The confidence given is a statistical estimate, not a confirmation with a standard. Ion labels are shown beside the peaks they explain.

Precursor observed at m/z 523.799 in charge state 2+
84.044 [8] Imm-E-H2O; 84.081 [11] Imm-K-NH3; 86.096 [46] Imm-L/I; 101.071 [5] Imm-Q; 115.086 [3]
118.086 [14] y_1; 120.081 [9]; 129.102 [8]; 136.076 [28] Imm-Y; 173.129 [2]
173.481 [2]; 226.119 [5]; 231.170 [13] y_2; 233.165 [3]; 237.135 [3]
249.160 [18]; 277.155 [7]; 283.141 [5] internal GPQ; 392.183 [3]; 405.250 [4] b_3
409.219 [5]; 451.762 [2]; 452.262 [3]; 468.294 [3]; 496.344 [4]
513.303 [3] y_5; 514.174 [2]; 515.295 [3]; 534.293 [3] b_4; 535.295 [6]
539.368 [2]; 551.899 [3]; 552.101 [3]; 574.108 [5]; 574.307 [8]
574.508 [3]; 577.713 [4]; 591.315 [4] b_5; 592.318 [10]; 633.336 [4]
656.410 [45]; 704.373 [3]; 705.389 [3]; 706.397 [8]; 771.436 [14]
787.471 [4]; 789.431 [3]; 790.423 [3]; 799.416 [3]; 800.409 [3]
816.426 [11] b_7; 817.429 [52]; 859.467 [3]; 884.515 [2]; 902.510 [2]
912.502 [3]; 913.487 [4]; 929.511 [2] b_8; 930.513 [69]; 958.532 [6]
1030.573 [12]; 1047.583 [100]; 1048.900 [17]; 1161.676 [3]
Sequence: KLYEGPQLV
Match confidence: 99%
Monoisotopic mass: 1045.5808 Da
Matched intensity: 24%
Cleavages seen: 5 of 8
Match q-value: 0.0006
Stretches of unproven order: K1-Y3, P6-Q7

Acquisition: The sample originates from Homo sapiens. Experimental condition: run type: fraction series; strain: SK-N-MC expressing HLA-A*02:01; material: cells; health: Ewing sarcoma; treatment: untreated; extract: HLA class I peptides (bb7.2 immunoprecipitation); fraction: 10. These are peptides measured without any protease digest. Mass spectrometer: Orbitrap Fusion.